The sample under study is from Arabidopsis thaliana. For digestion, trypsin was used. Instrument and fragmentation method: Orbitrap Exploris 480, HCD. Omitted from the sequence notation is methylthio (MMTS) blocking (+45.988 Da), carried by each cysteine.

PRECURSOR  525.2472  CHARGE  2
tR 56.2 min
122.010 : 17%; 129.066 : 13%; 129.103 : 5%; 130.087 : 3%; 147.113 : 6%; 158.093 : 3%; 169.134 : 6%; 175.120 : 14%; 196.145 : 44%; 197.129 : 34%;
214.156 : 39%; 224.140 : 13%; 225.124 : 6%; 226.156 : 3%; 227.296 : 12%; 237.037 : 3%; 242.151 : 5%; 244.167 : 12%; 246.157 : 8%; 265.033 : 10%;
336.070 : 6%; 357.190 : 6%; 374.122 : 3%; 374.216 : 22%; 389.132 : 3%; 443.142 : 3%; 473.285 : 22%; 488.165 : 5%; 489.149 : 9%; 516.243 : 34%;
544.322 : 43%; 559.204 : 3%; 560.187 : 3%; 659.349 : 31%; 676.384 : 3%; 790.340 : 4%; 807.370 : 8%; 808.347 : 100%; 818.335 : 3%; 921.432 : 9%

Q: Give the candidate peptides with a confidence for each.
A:
  QICDAVQAR (very strong)

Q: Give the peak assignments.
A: y1-NH3+ = 158.093, y1+ = 175.120, a2+ = 214.156, b2-H2O+ = 224.140, b2-NH3+ = 225.124, internal CD-CO = 237.037, b2+ = 242.151, y2+ = 246.157, internal CD = 265.033, internal CDA = 336.070, y3-NH3+ = 357.190, b3-NH3+ = 374.122, y3+ = 374.216, y4+ = 473.285, b4-H2O+ = 488.165, b4-NH3+ = 489.149, p-H2O++ = 516.243, y5+ = 544.322, b5-H2O+ = 559.204, b5-NH3+ = 560.187, y6+ = 659.349, y7-H2O+ = 790.340, y7+ = 808.347, y8+ = 921.432